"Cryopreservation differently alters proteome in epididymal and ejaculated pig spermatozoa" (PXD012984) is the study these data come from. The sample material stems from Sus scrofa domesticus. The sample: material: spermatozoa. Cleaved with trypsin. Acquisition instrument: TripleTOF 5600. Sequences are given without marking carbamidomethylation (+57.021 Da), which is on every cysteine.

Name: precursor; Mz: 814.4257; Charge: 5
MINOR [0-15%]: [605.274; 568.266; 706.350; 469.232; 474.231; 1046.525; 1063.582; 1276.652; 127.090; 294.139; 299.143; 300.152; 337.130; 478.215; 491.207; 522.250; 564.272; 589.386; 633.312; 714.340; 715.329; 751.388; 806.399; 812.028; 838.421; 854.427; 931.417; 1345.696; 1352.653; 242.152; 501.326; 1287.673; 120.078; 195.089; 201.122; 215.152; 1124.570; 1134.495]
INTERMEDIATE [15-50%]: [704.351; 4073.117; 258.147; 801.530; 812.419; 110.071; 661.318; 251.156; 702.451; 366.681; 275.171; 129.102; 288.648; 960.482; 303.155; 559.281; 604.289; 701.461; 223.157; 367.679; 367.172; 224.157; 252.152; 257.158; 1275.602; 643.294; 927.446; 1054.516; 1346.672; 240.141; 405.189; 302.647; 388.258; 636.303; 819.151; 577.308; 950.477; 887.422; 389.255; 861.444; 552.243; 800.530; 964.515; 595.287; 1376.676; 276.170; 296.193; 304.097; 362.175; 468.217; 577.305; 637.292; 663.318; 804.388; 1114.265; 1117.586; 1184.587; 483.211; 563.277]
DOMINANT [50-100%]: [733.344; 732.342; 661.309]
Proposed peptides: {"HLESHGAPGPSTSLKENQHLDSQKLDM(+15.99)SNIVLSLIQK": "60%", "none of these": "40%"}
Measured neutral mass: 4067.092 Da
Explained peaks: 110.071 [immonium H], 129.102 [y1-H2O], 223.157 [a2], 251.156 [b2], 258.147 [y2-NH3], 275.171 [y2], 302.647 [b5^2], 366.681 [b7^2], 388.258 [y3], 604.289 [b5], 633.312 [a6], 643.294 [b6-H2O], 661.309 [b6], 701.461 [y6], 704.351 [a7], 714.340 [b7-H2O], 732.342 [b7], 800.530 [y7], 806.399 [b16-NH3^2], 927.446 [b18-NH3^2], 1276.652 [y22-NH3^2], 1346.672 [b25^2]